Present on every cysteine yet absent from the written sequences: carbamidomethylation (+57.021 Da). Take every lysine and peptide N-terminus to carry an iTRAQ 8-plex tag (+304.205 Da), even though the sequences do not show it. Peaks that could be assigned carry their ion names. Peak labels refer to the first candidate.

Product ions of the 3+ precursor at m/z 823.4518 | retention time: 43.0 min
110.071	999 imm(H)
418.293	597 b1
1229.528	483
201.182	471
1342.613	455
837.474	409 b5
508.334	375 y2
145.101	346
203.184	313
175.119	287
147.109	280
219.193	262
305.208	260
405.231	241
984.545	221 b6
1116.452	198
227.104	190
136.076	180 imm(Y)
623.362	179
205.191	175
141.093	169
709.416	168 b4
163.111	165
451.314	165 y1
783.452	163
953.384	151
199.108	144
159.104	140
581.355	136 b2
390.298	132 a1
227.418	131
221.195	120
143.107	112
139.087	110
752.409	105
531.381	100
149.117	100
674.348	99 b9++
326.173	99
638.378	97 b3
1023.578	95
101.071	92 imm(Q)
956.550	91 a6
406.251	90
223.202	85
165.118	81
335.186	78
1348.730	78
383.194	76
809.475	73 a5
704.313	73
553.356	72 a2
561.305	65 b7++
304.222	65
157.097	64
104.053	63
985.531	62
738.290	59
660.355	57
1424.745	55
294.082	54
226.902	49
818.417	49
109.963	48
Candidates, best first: {"LYGAQFHPEVGLTENGK": "high, 99%"}
Molecular formula: C98[13C]14H174N28[15N]2O32 | Calculated mass: 2467.3321 Da | Error: +0.6 ppm | Matched intensity: 35%

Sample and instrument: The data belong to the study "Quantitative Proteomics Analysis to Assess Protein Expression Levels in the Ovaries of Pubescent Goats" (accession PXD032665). This sample is of Capra hircus origin. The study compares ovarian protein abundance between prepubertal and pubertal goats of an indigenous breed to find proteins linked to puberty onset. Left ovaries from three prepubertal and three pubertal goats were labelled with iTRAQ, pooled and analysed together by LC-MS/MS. The sample: strain: Anhui white goat; material: ovary; itraq mix: prepubertal and pubertal ovaries. Digestion enzyme: trypsin. Spectra from Q Exactive HF.